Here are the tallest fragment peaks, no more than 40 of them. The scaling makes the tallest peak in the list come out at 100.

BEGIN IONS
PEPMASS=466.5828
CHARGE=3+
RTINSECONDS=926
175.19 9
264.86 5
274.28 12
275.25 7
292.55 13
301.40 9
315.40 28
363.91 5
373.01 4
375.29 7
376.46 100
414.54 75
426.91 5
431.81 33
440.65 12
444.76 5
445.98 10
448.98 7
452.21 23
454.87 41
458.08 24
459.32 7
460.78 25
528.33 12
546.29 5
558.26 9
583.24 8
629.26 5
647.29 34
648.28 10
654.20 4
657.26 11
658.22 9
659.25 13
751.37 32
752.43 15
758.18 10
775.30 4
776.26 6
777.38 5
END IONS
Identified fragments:
175.19	y1 +R
274.28	y2 +V
583.24	y5 +DGH
292.55	y5++
654.20	y6 +A
751.37	y7 +P
376.46	y7++
426.91	y8++ +T
546.29	b3 +[+229.1629]-TQS
647.29	b4 +T
373.01	b5++ +P
528.33	b3-H2O
629.26	b4-H2O
363.91	b5-H2O++
460.78	p-H2O+++
648.28	b4 13C
752.43	y7 13C
Plausible peptides:
1. [+229.1629]-TQSTPADGHVR (high, 99%)
Elemental formula: C55[13C]4H97N18[15N]O20
Explained intensity: 45%
Cleavages seen: 6 of 10
Protein's organism: Mus musculus
Neutral mass: 1396.727 Da
Residues whose order the peaks leave open: T1-S3, D7-H9

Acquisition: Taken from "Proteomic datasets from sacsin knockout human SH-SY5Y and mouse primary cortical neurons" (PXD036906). The sample originates from Mus musculus. Digested with trypsin. The fragments were produced by CID. Fragment m/z values are accurate only to about 0.5.